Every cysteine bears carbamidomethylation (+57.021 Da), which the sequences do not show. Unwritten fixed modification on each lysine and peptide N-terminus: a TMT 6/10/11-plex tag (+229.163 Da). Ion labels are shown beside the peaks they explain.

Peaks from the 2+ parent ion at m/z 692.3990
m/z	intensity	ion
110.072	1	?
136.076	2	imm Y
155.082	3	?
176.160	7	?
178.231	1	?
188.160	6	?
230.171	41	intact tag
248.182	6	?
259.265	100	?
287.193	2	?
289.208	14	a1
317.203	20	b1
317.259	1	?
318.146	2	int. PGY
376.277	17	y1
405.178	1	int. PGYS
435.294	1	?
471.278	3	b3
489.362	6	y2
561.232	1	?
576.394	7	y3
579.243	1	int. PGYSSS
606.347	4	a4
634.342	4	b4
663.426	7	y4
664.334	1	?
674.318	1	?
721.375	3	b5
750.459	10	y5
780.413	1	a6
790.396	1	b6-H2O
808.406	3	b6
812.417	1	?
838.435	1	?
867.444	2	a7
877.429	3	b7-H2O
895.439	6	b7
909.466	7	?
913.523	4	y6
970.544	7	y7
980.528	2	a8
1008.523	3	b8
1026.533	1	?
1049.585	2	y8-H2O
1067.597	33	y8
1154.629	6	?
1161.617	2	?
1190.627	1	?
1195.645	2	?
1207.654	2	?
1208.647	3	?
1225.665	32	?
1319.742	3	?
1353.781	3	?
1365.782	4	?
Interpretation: SPGYSSSIK (prob. 99%)
Molecular formula: C56[13C]8H104N12[15N]2O19
Calculated monoisotopic mass: 1382.7811 Da
Backbone bonds with an ion: 8 of 8
Precursor neutral mass: 1382.783 Da
Order not fixed by the main ion series: none

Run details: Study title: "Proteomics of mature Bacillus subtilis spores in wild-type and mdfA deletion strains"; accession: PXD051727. The sample comes from Bacillus subtilis PY79. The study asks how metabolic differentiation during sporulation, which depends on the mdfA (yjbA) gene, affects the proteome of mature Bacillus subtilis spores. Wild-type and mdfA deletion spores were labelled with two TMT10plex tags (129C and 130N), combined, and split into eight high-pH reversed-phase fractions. Experimental condition: strain: PY79; material: mature spores; extract: high pH reversed-phase peptide fraction; fraction: 4. The proteins underwent trypsin digestion. Run on Orbitrap Fusion.